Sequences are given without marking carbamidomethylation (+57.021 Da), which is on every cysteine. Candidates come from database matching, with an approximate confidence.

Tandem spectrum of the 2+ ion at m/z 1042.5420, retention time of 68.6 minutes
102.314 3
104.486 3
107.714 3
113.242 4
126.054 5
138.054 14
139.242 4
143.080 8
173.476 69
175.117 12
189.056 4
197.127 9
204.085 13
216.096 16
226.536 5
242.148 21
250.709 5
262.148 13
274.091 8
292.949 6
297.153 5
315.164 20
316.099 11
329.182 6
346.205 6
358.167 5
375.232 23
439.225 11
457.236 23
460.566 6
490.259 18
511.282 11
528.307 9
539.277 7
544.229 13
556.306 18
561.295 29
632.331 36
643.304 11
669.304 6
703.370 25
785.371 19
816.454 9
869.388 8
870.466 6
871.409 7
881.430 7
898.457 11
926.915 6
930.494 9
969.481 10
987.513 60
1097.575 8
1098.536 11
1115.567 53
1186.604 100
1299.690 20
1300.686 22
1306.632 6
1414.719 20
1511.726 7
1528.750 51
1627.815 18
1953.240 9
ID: AAVSQVNDIAQGNLAAADLSR
Confidence: 99%
Modifications: none
Elemental formula: C86H146N28O32
Monoisotopic mass: 2083.0658 Da
Bonds covered: 19 of 20
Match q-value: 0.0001
Stretches of unproven order: none
Assigned peaks:
- b2, 143.08
- y1, 175.12
- int SQ, 216.10
- b3, 242.15
- y2, 262.15
- int VSQ-18, 297.15
- int VSQ, 315.16
- b4, 329.18
- y3, 375.23
- b5-18, 439.23
- b5, 457.24
- y4, 490.26
- a6, 528.31
- b6-17, 539.28
- b6, 556.31
- y5, 561.30
- y6, 632.33
- y7, 703.37
- b8, 785.37
- y8, 816.45
- a9, 870.47
- b9-17, 881.43
- b9, 898.46
- y9, 930.49
- b10, 969.48
- y10, 987.51
- y11-17, 1098.54
- y11, 1115.57
- y12, 1186.60
- y13, 1299.69
- y13 13C, 1300.69
- y14, 1414.72
- y15-17, 1511.73
- y15, 1528.75
- y16, 1627.82

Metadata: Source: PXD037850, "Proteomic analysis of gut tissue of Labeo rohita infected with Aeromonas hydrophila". The analysed material came from Labeo rohita. Proteomic comparison of intestine tissue of Labeo rohita (rohu) infected with Aeromonas hydrophila versus PBS-injected controls, sampled 48 hours after challenge. Label-free discovery proteomics on four pooled samples per group, with targeted SRM validation. SDS lysis, FASP trypsin digestion, C18 tip cleanup; 1 ug peptides on Easy-nLC 1200 with Orbitrap Fusion, 120 min gradient, DDA, label-free quantification. Sample conditions: material: intestine tissue; treatment: vehicle (PBS injection); time: 48 hours post infection. Proteolytic enzyme: trypsin. Precursors were fragmented using HCD; instrument: Orbitrap Fusion.